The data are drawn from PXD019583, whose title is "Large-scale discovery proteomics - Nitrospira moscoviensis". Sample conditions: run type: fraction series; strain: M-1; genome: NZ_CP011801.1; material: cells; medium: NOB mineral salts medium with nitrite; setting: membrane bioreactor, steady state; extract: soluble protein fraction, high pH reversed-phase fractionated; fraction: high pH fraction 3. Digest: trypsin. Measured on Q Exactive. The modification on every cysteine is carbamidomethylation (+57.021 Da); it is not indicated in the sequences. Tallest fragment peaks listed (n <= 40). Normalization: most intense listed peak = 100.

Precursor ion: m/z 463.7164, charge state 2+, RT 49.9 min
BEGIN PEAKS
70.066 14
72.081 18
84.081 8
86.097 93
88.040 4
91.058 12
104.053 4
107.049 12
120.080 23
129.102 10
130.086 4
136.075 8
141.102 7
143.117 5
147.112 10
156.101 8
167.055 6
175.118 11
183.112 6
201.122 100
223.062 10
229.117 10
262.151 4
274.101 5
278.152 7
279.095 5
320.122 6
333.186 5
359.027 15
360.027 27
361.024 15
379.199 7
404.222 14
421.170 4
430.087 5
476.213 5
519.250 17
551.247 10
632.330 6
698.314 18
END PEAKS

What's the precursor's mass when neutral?
Applying (m/z − 1.00728) × 2 yields 925.418 Da.

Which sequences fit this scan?
DIFGDTMK, 99%

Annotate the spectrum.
{"84.081": "immonium K-NH3", "86.097": "immonium L/I", "88.040": "a1+", "104.053": "immonium M", "120.080": "immonium F", "129.102": "y1-H2O+", "130.086": "y1-NH3+", "147.112": "y1+", "201.122": "a2+", "229.117": "b2+", "274.101": "int. GDT", "278.152": "y2+", "320.122": "int. FGD", "379.199": "y3+", "421.170": "int. FGDT", "476.213": "y4-H2O+", "551.247": "y5+", "698.314": "y6+"}

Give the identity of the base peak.
m/z 201.122 is a2+: the first 2 residues (DI), charge 1+, minus CO.

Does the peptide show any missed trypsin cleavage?
No missed sites.

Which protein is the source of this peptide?
HD/PDEase domain-containing protein (NITMOv2_3545, A0A0K2GH56), residues 287 to 294.